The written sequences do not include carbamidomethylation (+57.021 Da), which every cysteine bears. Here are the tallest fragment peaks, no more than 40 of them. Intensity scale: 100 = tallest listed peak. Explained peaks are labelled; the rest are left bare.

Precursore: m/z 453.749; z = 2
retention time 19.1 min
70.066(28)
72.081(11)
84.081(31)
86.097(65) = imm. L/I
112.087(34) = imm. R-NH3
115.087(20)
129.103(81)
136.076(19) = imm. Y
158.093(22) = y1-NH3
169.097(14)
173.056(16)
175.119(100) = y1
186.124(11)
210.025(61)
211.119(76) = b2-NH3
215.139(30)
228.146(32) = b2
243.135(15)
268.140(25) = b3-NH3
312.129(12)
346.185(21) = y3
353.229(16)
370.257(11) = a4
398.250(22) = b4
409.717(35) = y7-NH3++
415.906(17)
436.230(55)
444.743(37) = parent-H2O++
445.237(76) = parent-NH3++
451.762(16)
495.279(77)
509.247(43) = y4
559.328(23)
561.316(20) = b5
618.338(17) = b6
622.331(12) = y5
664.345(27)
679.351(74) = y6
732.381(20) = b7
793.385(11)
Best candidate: ARGIYGNR
Match confidence: 99%
Alternative assignments: none
Matched intensity: 57%
Backbone bonds with an ion: 6 of 7
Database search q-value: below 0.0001
Source protein: Imm downregulated 23 (Esi_0085_0010, D7G7Q2)
Location: 81-88
Organism: Ectocarpus siliculosus

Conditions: The sample was obtained from Ectocarpus siliculosus. The sample: strain: Ec32; material: histones from isolated nuclei; extract: acid-extracted histones, SDS-PAGE gel band, protease digest. Proteolytic enzyme: trypsin. Tandem mass spectra were obtained on Q Exactive HF-X by means of HCD fragmentation.